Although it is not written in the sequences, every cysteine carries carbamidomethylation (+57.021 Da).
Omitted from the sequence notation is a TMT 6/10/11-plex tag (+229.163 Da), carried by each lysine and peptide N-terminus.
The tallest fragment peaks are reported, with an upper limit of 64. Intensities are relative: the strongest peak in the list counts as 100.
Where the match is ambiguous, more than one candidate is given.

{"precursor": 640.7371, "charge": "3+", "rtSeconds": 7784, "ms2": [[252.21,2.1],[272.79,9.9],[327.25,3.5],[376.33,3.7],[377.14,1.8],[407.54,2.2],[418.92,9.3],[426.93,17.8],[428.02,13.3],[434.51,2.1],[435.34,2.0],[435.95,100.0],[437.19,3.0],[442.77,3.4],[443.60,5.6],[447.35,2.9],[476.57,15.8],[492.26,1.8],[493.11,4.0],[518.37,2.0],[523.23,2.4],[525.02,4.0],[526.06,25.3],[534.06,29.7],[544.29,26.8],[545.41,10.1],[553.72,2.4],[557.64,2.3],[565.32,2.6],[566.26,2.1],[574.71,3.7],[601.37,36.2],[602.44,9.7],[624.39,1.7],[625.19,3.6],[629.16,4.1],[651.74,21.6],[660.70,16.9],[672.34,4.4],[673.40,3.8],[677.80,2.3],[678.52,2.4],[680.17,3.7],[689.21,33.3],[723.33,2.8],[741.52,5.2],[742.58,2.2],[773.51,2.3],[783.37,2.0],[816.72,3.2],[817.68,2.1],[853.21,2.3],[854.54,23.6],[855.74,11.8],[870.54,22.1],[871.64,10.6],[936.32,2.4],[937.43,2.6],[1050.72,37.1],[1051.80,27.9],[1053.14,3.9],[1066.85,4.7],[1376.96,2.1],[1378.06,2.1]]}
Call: LPLSTLPVPTAGPAK [99%]
Mods: only the fixed ones
Elemental formula: C84[13C]8H156N18[15N]2O23
Calculated monoisotopic mass: 1919.1861 Da
Intensity explained: 76%
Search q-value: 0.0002
Protein's organism: Paratrimastix pyriformis
Neutral mass: 1919.189 Da
Peak assignments: [(376.33, "y1"), (447.35, "y2"), (544.29, "y3"), (272.79, "y3^2+"), (601.37, "y4"), (672.34, "y5"), (773.51, "y6"), (870.54, "y7"), (435.95, "y7^2+"), (534.06, "y9^2+"), (741.52, "b5"), (854.54, "b6"), (1050.72, "b8"), (526.06, "b8^2+"), (660.70, "b11^2+"), (1376.96, "b12"), (689.21, "b12^2+"), (426.93, "y7-H2O^2+"), (565.32, "b9-H2O^2+"), (476.57, "b7^2+ or y8-H2O^2+"), (545.41, "y3 isotope"), (602.44, "y4 isotope"), (742.58, "b5 isotope"), (871.64, "y7 isotope"), (1051.80, "b8 isotope"), (1378.06, "b12 isotope")]

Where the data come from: Taxon: Paratrimastix pyriformis. Experimental condition: material: cells; tmt channels: differential centrifugation subcellular fractions (LOPIT). Enzyme: trypsin. The spectra come from Orbitrap Fusion, and fragmentation was by CID. Fragment m/z values are accurate only to about 0.5.